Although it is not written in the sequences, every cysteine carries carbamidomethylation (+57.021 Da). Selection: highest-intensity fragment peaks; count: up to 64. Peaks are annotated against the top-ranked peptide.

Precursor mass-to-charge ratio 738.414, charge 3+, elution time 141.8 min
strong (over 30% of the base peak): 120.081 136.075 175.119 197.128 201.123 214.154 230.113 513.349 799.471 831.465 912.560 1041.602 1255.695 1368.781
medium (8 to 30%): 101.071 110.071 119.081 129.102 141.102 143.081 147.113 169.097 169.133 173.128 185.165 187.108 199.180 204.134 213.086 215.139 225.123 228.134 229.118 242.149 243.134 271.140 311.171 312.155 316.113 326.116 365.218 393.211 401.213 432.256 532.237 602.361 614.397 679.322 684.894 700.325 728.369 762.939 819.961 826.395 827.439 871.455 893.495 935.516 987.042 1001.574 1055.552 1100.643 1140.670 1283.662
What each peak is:
m/z 799.471: y7
m/z 120.081: imm F
m/z 214.154: a2
m/z 1041.602: y9
m/z 912.560: y8
m/z 513.349: y4
m/z 175.119: y1
m/z 1368.781: y12
m/z 201.123: int. LS
m/z 1255.695: y11
m/z 229.118: int. LD
m/z 1140.670: y10
m/z 614.397: y5
m/z 173.128: int. LS-CO
m/z 312.155: b3-NH3
m/z 242.149: b2
m/z 819.961: y15++
m/z 1055.552: b10-H2O
m/z 215.139: int. EI-CO
m/z 827.439: b8-H2O
m/z 893.495: y16++
m/z 271.140: int. NGV
m/z 311.171: b3-H2O
m/z 243.134: int. EI
m/z 187.108: int. SV
m/z 1283.662: b12-H2O
m/z 169.097: int. SV-H2O
m/z 728.369: b7-H2O
m/z 228.134: int. IN
m/z 762.939: y14++
m/z 101.071: a1
m/z 225.123: b2-NH3
m/z 684.894: y12++
Interpretation: QLSVFNGVLDVEINATPIKR [0.99]
Mods: none
Formula: C99H165N27O30
Explained intensity: 59%
Cleavages seen: 13 of 19
Precursor neutral mass: 2212.220 Da

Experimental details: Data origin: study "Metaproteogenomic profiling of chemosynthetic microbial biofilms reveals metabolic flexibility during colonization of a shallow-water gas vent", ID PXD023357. Experimental condition: organism: microbial mat metagenome (Epsilon- and Gammaproteobacteria); material: filamentous microbial biofilm; setting: shallow-water marine gas vent, about 3 m depth; extract: total protein, Laemmli buffer and urea, in-gel trypsin digest; method: label-free nanoLC-MS/MS, C18, Q Exactive HF, data-dependent acquisition. Digestion of the proteins employed trypsin.